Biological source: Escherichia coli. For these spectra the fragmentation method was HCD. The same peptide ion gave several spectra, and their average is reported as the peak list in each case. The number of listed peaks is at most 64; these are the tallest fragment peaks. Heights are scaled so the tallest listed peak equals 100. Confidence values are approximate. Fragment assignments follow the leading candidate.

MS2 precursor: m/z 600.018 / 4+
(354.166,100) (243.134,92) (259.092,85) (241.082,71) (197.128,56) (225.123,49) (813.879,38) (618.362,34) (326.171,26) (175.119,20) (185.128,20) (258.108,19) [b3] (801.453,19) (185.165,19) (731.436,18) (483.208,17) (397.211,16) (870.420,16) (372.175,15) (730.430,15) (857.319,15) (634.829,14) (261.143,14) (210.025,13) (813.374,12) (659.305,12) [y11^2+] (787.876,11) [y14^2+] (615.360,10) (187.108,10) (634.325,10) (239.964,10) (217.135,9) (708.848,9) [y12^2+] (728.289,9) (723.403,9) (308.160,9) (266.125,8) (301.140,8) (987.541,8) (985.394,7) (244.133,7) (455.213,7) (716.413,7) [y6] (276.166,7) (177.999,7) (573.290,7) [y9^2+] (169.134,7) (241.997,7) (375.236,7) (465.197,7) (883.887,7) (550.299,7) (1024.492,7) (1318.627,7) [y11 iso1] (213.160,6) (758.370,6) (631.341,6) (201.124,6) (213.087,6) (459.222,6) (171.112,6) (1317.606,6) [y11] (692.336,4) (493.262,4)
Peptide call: GEADAMIC[Dioxidation]GTVGDYHEHFSVVK (80%); else GEADAM[Dioxidation]ICGTVGDYHEHFSVVK (5%)
From protein: NADP-dependent malic enzyme (maeB, P76558) | Position in protein: 547-568